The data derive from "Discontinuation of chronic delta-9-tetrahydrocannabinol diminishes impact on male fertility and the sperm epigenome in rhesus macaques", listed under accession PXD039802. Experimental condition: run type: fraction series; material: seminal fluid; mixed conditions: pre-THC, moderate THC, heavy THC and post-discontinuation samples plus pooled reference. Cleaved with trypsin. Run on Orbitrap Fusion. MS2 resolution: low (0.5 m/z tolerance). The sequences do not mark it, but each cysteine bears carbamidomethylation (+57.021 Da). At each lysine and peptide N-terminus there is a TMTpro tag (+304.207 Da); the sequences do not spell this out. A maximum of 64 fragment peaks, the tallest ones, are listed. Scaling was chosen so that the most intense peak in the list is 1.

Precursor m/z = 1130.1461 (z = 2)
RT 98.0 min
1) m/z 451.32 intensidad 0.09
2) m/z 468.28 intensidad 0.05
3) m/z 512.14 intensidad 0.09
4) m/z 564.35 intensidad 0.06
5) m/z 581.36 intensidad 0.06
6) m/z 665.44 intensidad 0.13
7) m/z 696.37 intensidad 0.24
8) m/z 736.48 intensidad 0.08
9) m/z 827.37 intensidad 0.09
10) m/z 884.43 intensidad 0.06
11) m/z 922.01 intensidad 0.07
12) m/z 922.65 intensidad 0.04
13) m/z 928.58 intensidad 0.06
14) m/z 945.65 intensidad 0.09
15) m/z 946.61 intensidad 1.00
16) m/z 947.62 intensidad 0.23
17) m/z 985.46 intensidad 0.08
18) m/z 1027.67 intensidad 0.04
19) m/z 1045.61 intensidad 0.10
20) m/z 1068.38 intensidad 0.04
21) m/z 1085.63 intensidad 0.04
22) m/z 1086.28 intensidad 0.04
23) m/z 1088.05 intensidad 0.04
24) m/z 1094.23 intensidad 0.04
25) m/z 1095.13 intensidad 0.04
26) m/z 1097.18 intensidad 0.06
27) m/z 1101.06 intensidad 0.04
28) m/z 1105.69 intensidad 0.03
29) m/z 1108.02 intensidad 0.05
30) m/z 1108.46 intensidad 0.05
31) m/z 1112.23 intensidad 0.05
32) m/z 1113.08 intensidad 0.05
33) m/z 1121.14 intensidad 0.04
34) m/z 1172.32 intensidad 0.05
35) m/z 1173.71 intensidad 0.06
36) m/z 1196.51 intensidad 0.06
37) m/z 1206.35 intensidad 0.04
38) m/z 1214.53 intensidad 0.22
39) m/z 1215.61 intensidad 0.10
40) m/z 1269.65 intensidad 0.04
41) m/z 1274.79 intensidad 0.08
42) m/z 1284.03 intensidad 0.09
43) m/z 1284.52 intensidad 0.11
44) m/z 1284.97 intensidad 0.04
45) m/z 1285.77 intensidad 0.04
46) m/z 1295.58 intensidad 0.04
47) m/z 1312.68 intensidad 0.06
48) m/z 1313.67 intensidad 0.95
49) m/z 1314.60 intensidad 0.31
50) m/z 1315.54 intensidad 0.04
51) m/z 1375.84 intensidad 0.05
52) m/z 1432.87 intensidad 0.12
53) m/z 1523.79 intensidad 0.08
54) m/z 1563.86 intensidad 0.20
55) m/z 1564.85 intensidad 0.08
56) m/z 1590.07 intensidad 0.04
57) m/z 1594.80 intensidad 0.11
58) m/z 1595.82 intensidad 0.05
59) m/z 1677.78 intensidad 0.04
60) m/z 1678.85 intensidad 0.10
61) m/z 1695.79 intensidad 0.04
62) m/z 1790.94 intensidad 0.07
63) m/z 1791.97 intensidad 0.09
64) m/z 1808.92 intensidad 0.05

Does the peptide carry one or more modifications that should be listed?
Negative.

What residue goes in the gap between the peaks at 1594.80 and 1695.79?
They sit 100.99 apart, and that matches threonine (T) (residue mass 101.05).

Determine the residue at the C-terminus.
It is lysine (K).

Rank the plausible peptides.
YLDMGTTQVPLATLK
ID confidence: 99%
Competing matches: n/a

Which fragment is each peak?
{"y(1) +K": 451.32, "y(2) +L": 564.35, "y(3) +T": 665.44, "y(4) +A": 736.48, "y(6) +PL": 946.61, "y(7) +V": 1045.61, "y(8) +Q": 1173.71, "y(9) +T": 1274.79, "y(10) +T": 1375.84, "y(11) +G": 1432.87, "y(12) +M": 1563.86, "y(14) +LD": 1791.97, "b(1) +Y": 468.28, "b(2) +L": 581.36, "b(3) +D": 696.37, "b(4) +M": 827.37, "b(5) +G": 884.43, "b(6) +T": 985.46, "b(8) +TQ": 1214.53, "b(9) +V": 1313.67, "b(11) +PL": 1523.79, "b(12) +A": 1594.80, "b(13) +T": 1695.79, "b(14) +L": 1808.92, "y(6)-H2O": 928.58, "y(7)-H2O": 1027.67, "b(8)-H2O": 1196.51, "b(9)-H2O": 1295.58, "b(13)-H2O": 1677.78, "b(14)-H2O": 1790.94, "y(13) or b(13)-NH3": 1678.85, "parent-H2O++": 1121.14, "y(6) isotope": 947.62, "b(8) isotope": 1215.61, "b(9) isotope": 1314.60, "y(12) isotope": 1564.85, "b(12) isotope": 1595.82}

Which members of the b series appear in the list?
b1, b2, b3, b4, b5, b6, b8, b9, b11, b12, b13 and b14.

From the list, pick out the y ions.
y1, y2, y3, y4, y6, y7, y8, y9, y10, y11, y12 and y14.